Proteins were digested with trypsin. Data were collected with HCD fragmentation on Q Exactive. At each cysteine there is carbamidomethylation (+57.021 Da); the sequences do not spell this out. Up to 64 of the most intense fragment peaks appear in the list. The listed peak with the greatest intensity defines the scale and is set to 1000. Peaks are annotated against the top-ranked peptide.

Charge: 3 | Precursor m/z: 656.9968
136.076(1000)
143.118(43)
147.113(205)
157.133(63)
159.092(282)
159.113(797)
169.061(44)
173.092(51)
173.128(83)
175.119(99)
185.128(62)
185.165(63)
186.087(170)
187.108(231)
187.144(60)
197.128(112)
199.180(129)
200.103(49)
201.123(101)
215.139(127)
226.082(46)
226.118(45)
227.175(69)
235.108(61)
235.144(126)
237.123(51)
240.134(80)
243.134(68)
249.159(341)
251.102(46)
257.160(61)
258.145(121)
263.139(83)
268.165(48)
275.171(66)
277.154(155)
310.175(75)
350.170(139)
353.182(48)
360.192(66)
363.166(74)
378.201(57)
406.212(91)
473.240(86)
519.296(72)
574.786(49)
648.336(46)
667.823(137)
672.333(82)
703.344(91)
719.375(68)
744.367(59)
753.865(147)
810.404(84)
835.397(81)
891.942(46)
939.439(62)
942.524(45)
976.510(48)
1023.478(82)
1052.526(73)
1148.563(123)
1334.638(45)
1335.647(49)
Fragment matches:
136.076 imm. Y
159.113 a2
249.159 YL-CO internal
159.092 imm. W
187.108 b2
147.113 y1
277.154 YL internal
753.865 y13(2+)
350.170 b3
667.823 y11(2+)
215.139 LT internal
235.144 VY-CO internal
1148.563 y10
258.145 y2-NH3
197.128 LT-H2O internal
703.344 y12(2+)
406.212 y3
810.404 y14(2+)
263.139 VY internal
519.296 y4
243.134 EI internal
719.375 y6
275.171 y2
360.192 y6(2+)
257.160 y2-H2O
187.144 LT-CO internal
378.201 YLT internal
173.092 TA internal
1335.647 y11 isotope
574.786 y10(2+)
976.510 y8
648.336 y5
891.942 y15(2+)
1334.638 y11
Suggested sequence: SVYLTAWGDEKAEIMQK
Reliability: confident, 99%
Also possible: none
Modifications: none
Elemental formula: C88H137N21O28S
Monoisotopic mass: 1967.9663 Da
Precursor error: +1.2 ppm
Explained intensity: 71%
Bond coverage: 13 of 16
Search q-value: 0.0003
Order not fixed by the main ion series: S1-V2, G8-D9, E10-K11